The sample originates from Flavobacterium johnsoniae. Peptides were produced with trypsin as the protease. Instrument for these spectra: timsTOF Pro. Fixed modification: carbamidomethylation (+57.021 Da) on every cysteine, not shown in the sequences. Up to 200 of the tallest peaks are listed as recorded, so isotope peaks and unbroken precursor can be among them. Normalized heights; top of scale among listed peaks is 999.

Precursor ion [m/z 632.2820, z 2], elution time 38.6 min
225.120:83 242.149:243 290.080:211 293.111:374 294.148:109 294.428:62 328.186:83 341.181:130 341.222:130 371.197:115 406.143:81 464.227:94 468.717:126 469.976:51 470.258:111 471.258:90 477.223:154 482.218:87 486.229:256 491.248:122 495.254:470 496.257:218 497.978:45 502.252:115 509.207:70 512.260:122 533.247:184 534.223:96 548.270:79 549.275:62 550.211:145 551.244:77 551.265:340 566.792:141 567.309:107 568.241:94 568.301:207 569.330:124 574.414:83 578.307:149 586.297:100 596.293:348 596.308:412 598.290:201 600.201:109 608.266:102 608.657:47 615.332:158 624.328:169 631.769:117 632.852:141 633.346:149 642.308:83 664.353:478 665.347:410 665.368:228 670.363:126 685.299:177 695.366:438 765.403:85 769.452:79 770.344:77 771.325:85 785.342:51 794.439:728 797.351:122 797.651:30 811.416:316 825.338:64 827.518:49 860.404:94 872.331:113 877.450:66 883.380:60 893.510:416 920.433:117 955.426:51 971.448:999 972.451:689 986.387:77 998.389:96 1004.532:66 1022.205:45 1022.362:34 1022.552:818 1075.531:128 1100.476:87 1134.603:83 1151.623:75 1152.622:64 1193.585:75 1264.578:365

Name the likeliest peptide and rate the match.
{"YECFLSSETK": 0.99}

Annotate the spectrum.
971.448 = y8; 972.451 = y8 13C; 664.353 = y6; 293.111 = b2; 551.265 = y5; 811.416 = y7; 486.229 = y8++; 533.247 = y5-H2O; 477.223 = y8-H2O++; 600.201 = b4; 998.389 = b8-H2O; 464.227 = y4; 1100.476 = y9
Probably co-isolated: LQEVVVTGYQK (2+, m/z 632.35): 242.149 = b2; 470.258 = b4; 495.254 = y4; 569.330 = b5; 695.366 = y6; 794.439 = y7; 893.510 = y8; 1022.552 = y9